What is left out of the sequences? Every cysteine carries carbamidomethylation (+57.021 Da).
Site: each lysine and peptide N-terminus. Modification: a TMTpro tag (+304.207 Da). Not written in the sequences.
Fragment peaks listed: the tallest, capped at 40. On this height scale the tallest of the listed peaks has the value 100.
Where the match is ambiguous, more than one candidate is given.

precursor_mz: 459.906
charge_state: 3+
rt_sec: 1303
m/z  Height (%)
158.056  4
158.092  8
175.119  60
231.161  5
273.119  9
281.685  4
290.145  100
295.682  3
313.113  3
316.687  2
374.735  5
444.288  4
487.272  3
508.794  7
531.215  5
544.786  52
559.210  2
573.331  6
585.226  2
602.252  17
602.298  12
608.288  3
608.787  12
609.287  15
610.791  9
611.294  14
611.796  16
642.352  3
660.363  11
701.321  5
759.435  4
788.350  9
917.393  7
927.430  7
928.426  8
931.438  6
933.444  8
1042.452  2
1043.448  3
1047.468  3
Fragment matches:
| m/z | ion |
|---|---|
| 175.119 | y1 |
| 290.145 | y2 |
| 531.215 | y5 |
| 602.252 | y6 |
| 701.321 | y7 |
| 788.350 | y8 |
| 917.393 | y9 |
| 231.161 | b1++ |
| 295.682 | b2++ |
| 487.272 | b7++ |
| 544.786 | b8++ |
| 602.298 | b9++ |
| 158.092 | y1-NH3 |
| 273.119 | y2-NH3 |
| 585.226 | y6-NH3 |
| 573.331 | b2-NH3 |
| 660.363 | b3-NH3 |
| 759.435 | b4-NH3 |
| 313.113 | int AS[Dehydrated]GD |
Peptide call: RESVAS[Dehydrated]GDDR
Conf.: 85%
Elemental formula: C49[13C]7H93N17[15N]2O21
Matched intensity: 70%
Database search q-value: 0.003
Protein match: Microtubule-associated protein 1B (MAP1B, P46821)

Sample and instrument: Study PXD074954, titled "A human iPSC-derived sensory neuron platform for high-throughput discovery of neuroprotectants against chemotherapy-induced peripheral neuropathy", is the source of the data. The biological material was derived from Homo sapiens. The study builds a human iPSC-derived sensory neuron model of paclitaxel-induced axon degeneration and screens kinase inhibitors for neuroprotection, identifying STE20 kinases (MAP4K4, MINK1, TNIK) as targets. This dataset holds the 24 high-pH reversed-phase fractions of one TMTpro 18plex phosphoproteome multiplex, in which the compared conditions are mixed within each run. Experimental condition: run type: fraction series; extract: Fe-NTA phosphopeptide enrichment; fraction: 17. Protein digestion was performed with trypsin. Mass spectrometer Orbitrap Ascend, fragmentation HCD.